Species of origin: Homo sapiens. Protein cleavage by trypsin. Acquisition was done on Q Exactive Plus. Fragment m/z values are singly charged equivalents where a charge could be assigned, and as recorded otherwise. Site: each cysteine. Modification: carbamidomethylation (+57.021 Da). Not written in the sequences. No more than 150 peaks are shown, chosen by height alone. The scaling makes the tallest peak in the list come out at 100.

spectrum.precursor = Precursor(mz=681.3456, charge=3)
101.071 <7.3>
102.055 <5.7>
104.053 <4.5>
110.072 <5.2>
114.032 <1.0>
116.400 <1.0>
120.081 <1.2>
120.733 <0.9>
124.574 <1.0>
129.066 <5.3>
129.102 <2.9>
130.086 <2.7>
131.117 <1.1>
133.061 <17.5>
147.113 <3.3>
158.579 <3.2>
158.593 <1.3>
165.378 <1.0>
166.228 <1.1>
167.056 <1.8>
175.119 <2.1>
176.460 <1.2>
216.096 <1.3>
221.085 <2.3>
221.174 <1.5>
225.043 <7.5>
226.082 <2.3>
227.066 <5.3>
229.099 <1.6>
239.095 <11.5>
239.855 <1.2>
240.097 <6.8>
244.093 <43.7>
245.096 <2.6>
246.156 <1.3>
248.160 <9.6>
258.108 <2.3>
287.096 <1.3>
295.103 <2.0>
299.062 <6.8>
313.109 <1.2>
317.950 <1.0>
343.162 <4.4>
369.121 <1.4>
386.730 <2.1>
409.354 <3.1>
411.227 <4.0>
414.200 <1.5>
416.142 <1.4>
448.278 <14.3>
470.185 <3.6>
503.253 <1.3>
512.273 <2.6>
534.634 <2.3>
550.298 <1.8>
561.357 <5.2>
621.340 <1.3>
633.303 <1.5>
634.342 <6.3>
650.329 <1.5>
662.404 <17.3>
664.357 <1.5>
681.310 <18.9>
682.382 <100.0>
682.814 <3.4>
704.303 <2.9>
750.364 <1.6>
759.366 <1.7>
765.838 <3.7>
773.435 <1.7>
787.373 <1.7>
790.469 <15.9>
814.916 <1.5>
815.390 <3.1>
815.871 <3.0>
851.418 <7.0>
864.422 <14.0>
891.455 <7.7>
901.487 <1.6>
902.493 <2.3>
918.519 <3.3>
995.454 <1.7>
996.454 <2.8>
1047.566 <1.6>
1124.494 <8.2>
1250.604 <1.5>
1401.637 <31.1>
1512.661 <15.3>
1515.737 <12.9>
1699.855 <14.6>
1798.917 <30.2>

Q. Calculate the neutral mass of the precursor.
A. It is 2041.015 Da, since (m/z − 1.00728) × 3 gives that value.

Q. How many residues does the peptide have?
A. A total of 18 residues.

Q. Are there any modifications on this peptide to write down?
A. None to report.

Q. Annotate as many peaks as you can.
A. y1 = 147.113, y2 = 248.160, y4 = 448.278, y5 = 561.357, y6 = 662.404, y7 = 790.469, y8 = 918.519, y9 = 1047.566, y13 = 1515.737, y14++ = 814.916, y15 = 1699.855, y16 = 1798.917, b2 = 244.093, b3 = 343.162, b4 = 414.200, b8 = 864.422, b9 = 995.454, b10 = 1124.494, y1-H2O = 129.102, y1-NH3 = 130.086, y7-NH3 = 773.435, y7-H2O++ = 386.730, y8-NH3 = 901.487, y16-NH3++ = 891.455, b2-H2O = 226.082, b2-NH3 = 227.066, a2 = 216.096, EQ-H2O internal = 240.097, EQ internal = 258.108, imm Q = 101.071, imm E = 102.055, imm M = 104.053, imm H = 110.072, b2 isotope = 245.096

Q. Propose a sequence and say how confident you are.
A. DQVAIHEAMEQQTISITK
Conf.: almost certain

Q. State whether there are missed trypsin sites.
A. No missed cleavages.